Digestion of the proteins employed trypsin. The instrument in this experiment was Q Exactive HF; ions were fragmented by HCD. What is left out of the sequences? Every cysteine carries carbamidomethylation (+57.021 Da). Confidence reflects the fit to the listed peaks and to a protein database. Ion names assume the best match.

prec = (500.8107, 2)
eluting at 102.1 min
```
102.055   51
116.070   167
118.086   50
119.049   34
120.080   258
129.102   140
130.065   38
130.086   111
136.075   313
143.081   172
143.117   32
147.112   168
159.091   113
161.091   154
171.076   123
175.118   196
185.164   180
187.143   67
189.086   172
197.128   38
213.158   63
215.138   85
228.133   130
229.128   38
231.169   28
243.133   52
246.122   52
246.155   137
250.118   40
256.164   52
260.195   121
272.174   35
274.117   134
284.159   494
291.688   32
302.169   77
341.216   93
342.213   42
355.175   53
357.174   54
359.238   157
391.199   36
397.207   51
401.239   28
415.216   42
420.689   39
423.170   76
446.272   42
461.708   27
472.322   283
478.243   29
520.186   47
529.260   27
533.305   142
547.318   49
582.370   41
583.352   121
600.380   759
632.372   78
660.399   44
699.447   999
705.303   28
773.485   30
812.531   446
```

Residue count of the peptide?
The peptide has 9 residues.

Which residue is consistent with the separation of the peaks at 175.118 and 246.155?
With a residue mass of 71.037, alanine (A) matches the gap of 71.037.

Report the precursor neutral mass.
It is 999.607 Da, since (m/z − 1.00728) × 2 gives that value.

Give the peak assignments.
161.091: a2 | 171.076: b2-H2O | 175.118: y1 | 185.164: int(IV-CO) | 187.143: int(TI-CO) | 189.086: b2 | 197.128: int(TI-H2O) | 213.158: int(IV) | 215.138: int(TI) | 228.133: int(VQ) | 229.128: y2-NH3 | 246.155: y2 | 284.159: b3-H2O | 302.169: b3 | 341.216: int(IVQ) | 342.213: y3-NH3 | 359.238: y3 | 401.239: b4 | 472.322: y4 | 583.352: y5-NH3 | 600.380: y5 | 699.447: y6 | 812.531: y7

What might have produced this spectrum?
STIVQLLAR (confidence 0.99)